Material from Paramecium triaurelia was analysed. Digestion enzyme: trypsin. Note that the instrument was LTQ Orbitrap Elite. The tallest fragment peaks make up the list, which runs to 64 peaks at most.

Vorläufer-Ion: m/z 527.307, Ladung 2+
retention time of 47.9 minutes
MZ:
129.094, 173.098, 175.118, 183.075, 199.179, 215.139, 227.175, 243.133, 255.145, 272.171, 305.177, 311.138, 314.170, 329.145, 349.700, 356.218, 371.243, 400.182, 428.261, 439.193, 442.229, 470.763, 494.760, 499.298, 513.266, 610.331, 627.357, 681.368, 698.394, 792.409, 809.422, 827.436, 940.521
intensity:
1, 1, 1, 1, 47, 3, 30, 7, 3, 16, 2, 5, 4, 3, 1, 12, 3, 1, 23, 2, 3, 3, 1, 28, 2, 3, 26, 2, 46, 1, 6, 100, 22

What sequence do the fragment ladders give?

Given a precursor m/z of 527.307 and a charge of 2+, the neutral mass equals 1052.599 Da.

y series (read from the C-terminus; start 19.018, water plus a proton):
y1 175.118: +156.100 = R
y2 272.171: +97.053 = P
y3 371.243: +99.072 = V
y4 428.261: +57.018 = G
y5 499.298: +71.037 = A
y6 627.357: +128.059 = Q
y7 698.394: +71.037 = A
y8 827.436: +129.042 = E
y9 940.521: +113.085 = L/I
Last y ion to MH+: 113.09 = L/I

b series | from N-terminus | start H+ (1.007):
b2 227.175: +226.168 = maybe L/I + L/I
b3 356.218: +129.043 = E

Spectrum assigned to ILEAQAGVPR (calc. 1052.598 Da). Telling L from I takes more than these masses.

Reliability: 0.99
Fragment assignments:
| m/z | ion |
|---|---|
| 175.118 | y1 |
| 272.171 | y2 |
| 371.243 | y3 |
| 428.261 | y4 |
| 499.298 | y5 |
| 627.357 | y6 |
| 698.394 | y7 |
| 349.700 | y7++ |
| 827.436 | y8 |
| 940.521 | y9 |
| 470.763 | y9++ |
| 227.175 | b2 |
| 356.218 | b3 |
| 255.145 | y2-NH3 |
| 610.331 | y6-NH3 |
| 681.368 | y7-NH3 |
| 809.422 | y8-H2O |
| 199.179 | a2 |
| 215.139 | int. LE-CO |
| 243.133 | int. LE |
| 314.170 | int. LEA |
| 329.145 | int. EAQ |
| 400.182 | int. EAQA |
| 442.229 | int. LEAQ |